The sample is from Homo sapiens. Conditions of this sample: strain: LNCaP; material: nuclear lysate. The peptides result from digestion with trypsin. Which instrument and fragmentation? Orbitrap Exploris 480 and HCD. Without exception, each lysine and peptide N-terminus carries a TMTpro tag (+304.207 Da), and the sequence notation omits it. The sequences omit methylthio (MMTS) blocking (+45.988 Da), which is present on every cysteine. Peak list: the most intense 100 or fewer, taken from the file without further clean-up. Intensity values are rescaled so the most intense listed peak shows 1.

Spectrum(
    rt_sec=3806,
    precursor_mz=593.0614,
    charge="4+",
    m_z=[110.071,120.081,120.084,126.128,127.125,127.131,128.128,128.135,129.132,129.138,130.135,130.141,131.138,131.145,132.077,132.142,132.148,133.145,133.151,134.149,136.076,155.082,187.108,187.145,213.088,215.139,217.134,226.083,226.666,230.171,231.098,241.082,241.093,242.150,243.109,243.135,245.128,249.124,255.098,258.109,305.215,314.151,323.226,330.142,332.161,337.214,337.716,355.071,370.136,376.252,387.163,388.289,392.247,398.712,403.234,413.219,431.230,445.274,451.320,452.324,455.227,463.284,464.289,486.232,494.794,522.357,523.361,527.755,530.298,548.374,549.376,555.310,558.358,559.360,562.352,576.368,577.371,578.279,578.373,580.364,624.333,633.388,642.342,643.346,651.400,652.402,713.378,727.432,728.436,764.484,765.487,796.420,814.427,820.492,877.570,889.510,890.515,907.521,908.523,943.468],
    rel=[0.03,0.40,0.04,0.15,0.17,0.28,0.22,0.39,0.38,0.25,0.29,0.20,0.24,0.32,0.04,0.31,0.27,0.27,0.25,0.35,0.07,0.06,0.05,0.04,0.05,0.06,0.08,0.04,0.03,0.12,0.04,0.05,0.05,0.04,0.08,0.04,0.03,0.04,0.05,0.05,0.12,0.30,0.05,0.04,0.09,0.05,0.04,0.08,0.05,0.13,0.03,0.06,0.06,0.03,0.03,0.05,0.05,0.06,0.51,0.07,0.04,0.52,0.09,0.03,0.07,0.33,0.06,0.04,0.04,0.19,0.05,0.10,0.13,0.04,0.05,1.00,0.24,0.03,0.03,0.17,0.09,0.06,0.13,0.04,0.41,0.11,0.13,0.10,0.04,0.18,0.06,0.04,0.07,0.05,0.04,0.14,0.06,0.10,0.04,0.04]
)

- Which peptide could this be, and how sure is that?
  1) SYSATEETLQEVFEK, 99%

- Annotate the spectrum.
  immonium F	120.081
reporter ion	126.128
reporter ion	127.125
reporter ion	127.131
reporter ion	128.128
reporter ion	128.135
reporter ion	129.132
reporter ion	129.138
reporter ion	130.135
reporter ion	130.141
reporter ion	131.138
reporter ion	131.145
reporter ion	132.142
reporter ion	132.148
reporter ion	133.145
reporter ion	133.151
reporter ion	134.149
immonium Y	136.076
cleaved tag	305.215
b1	392.247
y1	451.320
y1 iso1	452.324
b2	555.310
y2-18	562.352
y2	580.364
b3-18	624.333
b3	642.342
b3 iso1	643.346
b4	713.378
y3	727.432
y3 iso1	728.436
b5-18	796.420
b5	814.427
b6	943.468

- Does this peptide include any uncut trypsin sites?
  Missed cleavages: none.

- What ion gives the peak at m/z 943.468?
  mz=943.468; ion=b6; description=the first 6 residues (SYSATE), charge 1+

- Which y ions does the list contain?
  y1, y2 and y3.